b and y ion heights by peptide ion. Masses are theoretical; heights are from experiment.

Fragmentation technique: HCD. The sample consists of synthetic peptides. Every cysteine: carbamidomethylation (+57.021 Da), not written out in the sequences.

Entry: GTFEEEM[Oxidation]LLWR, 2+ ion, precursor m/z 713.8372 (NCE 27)
159.076	80	b2
175.119	539	y1
306.145	50	b3
361.198	999	y2
435.187	120	b4
474.282	430	y3
561.268	40	y8++
564.230	70	b5
587.366	250	y4
634.803	340	y9++
685.326	380	y10++
693.273	50	b6
734.402	280	y5
840.308	30	b7
863.444	509	y6
953.392	60	b8
992.487	719	y7
1066.476	70	b9
1121.530	390	y8
1268.598	120	y9

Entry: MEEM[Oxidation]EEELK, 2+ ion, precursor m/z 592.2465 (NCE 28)
147.113	190	y1
260.197	230	y2
261.090	719	b2
389.239	100	y3
390.133	130	b3
397.684	40	y6++
462.205	100	y7++
518.282	130	y4
526.726	60	y8++
537.168	50	b4
647.325	210	y5
666.211	30	b5
794.360	280	y6
795.254	20	b6
923.403	999	y7
1037.380	30	b8
1052.445	549	y8

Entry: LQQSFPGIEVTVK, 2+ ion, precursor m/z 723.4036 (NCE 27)
147.113	30	y1
242.150	500	b2
246.181	20	y2
347.229	60	y3
370.208	140	b3
421.753	100	y8++
446.297	40	y4
457.241	60	b4
495.287	20	y9++
575.340	70	y5
602.832	80	y11++
604.309	80	b5
666.862	40	y12++
688.424	10	y6
745.445	60	y7
842.498	999	y8
989.567	190	y9
1076.599	360	y10
1204.657	440	y11

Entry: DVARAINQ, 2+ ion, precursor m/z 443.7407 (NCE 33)
147.076	480	y1
215.103	300	b2
261.119	210	y2
286.140	30	b3
442.241	290	b4
513.278	490	b5
601.342	110	y5
626.362	629	b6
672.379	999	y6
740.405	559	b7

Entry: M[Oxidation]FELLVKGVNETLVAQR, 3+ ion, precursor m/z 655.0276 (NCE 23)
295.111	500	b2
374.215	300	y3
424.154	350	b3
465.754	100	y8++
467.757	50	b8++
473.283	450	y4
517.291	50	b9++
537.238	150	b4
574.313	50	b10++
586.367	300	y5
607.846	250	y11++
638.834	100	b11++
650.322	150	b5
657.380	500	y12++
687.415	300	y6
689.358	200	b12++
713.922	549	y13++
745.900	100	b13++
749.390	200	b6
770.464	899	y14++
795.434	50	b14++
816.457	100	y7
834.986	999	y15++
908.520	200	y16++
930.500	150	y8
1033.575	100	b9
1086.590	100	y10

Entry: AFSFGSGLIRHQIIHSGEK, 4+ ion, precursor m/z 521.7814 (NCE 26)
147.113	10	y1
219.113	140	b2
306.145	40	b3
420.209	20	y4
456.251	10	y8++
525.630	30	y14+++
544.637	230	y15+++
557.268	20	y5
593.660	240	y16+++
602.831	30	y10++
622.671	999	y17+++
659.373	40	y11++
670.352	30	y6
671.694	70	y18+++
707.883	10	b13++
715.915	10	y12++
744.426	70	y13++
783.436	20	y7
787.942	70	y14++
816.452	390	y15++
889.987	10	y16++

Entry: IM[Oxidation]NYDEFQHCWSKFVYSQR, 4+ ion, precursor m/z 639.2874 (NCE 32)
175.119	160	y1
261.127	290	b2
303.178	20	y2
375.170	80	b3
390.210	290	y3
464.256	30	y7++
499.907	30	y11+++
507.772	30	y8++
538.233	20	b4
553.273	999	y4
591.616	30	y13+++
600.812	30	y9++
634.630	30	y14+++
652.341	679	y5
672.972	90	y15+++
680.827	200	y10++
727.327	170	y16+++
749.356	390	y11++
765.341	160	y17+++
799.410	619	y6
813.386	120	y12++
814.353	180	y18+++
886.920	150	y13++
927.505	90	y7
951.441	190	y14++
1001.435	30	b15++
1008.955	330	y15++
1014.537	130	y8
1090.486	130	y16++
1147.508	70	y17++
1200.616	80	y9
1360.647	40	y10

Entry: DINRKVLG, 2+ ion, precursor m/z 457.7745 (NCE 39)
189.123	509	y2
229.118	130	b2
314.182	20	b5++
343.161	30	b3
343.719	50	y6++
363.716	430	b6++
400.261	130	y7++
416.287	30	y4
420.259	80	b7++
499.262	170	b4
572.388	50	y5
627.357	999	b5
686.431	519	y6
726.426	260	b6
799.515	10	y7

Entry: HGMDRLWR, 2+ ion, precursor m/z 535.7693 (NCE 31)
175.119	999	y1
195.088	440	b2
315.695	280	y4++
326.128	80	b3
361.198	120	y2
438.729	80	y6++
441.155	759	b4
448.713	120	b7++
467.240	360	y7++
474.282	280	y3
597.256	120	b5
630.383	519	y4
710.340	120	b6
896.420	400	b7
933.472	120	y7

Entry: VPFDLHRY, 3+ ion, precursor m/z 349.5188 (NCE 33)
182.081	10	y1
197.128	20	b2
238.124	190	y3++
294.666	180	y4++
338.182	250	y2
352.180	120	y5++
425.714	220	y6++
459.224	40	b4
474.240	70	y7++
475.241	609	y3
572.308	20	b5
588.325	859	y4
703.352	999	y5
850.421	749	y6

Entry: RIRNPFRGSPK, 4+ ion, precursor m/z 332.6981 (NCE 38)
147.113	410	y1
213.650	769	b3++
244.166	280	y2
262.157	150	b6+++
270.192	509	b2
270.672	999	b4++
314.191	729	b7+++
319.198	260	b5++
333.198	579	b8+++
362.209	90	b9+++
392.732	340	b6++
394.724	60	y7++
426.294	200	b3
499.294	440	b8++
784.458	60	b6

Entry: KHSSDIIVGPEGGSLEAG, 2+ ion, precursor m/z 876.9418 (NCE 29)
147.076	50	y2
266.161	140	b2
276.119	60	y3
353.193	30	b3
555.252	100	b5
582.306	70	b11++
590.278	50	y7
610.817	40	b12++
639.328	130	b13++
668.336	300	b6
682.844	240	b14++
739.386	80	b15++
781.420	509	b7
803.907	250	b16++
816.373	140	y9
839.426	110	b17++
873.395	400	y10
880.489	999	b8
937.510	220	b9
972.463	130	y11
1163.605	100	b11
1220.627	30	b12
1277.648	30	b13
1364.680	50	b14